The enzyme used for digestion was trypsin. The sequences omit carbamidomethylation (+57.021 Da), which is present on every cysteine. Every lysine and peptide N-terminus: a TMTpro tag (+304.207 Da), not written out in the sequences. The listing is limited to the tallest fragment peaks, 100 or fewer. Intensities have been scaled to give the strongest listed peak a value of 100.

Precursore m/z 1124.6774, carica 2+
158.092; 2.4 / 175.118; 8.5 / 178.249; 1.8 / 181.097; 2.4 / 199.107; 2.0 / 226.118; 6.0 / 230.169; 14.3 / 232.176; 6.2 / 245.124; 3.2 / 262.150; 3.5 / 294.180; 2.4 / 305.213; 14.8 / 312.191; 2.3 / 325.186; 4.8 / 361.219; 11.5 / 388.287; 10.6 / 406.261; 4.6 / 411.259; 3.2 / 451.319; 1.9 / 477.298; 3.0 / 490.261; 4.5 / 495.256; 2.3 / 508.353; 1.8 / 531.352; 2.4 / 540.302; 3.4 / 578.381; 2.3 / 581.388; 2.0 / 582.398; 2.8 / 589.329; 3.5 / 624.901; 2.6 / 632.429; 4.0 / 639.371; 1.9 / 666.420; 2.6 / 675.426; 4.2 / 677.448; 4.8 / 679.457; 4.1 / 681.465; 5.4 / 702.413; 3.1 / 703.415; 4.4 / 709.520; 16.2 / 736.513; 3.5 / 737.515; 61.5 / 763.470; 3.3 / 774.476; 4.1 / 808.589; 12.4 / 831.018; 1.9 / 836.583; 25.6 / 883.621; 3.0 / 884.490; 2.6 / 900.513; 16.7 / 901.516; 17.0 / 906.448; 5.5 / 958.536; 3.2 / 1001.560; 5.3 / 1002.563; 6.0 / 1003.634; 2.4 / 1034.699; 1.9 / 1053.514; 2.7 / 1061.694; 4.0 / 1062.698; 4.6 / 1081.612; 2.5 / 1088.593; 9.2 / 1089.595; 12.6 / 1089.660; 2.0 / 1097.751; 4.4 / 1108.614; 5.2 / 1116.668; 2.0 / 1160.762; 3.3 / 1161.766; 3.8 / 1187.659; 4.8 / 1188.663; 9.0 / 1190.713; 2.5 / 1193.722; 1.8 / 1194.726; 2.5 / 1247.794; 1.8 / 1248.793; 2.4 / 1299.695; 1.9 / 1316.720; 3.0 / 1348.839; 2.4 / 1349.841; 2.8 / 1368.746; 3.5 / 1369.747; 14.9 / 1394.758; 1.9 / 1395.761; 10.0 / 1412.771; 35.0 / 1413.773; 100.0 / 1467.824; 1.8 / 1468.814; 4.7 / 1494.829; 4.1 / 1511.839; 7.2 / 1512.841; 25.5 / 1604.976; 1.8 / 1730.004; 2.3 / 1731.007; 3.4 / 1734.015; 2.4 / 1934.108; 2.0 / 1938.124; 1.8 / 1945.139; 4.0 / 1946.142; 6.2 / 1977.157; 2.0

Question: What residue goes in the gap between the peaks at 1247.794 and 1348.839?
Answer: Measured gap 101.045 versus residue mass 101.048: a match to threonine (T).

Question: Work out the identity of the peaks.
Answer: 175.118 y1 | 262.150 y2 | 361.219 y3 | 490.261 y4 | 589.329 y5 | 702.413 y6 | 900.513 y8 | 1001.560 y9 | 1088.593 y10 | 1187.659 y11 | 1412.771 y13 | 1511.839 y14 | 737.515 b1 | 836.583 b2 | 1061.694 b4 | 1160.762 b5 | 1247.794 b6 | 1348.839 b7 | 158.092 y1-NH3 | 245.124 y2-NH3 | 1394.758 y13-H2O | 709.520 a1 | 808.589 a2 | 294.180 PTL-H2O internal | 312.191 PTL internal | 325.186 VPQ internal | 411.259 PTLV internal | 540.302 PTLVE internal | 639.371 PTLVEV internal | 305.213 whole tag | 901.516 y8 13C | 1002.563 y9 13C | 1062.698 b4 13C | 1161.766 b5 13C | 1248.793 b6 13C | 1349.841 b7 13C

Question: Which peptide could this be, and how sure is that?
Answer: KVPQVSTPTLVEVSR [99%]

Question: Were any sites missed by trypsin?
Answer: 1 missed: after K1.

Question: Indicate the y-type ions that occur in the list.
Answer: y1, y2, y3, y4, y5, y6, y8, y9, y10, y11, y13 and y14.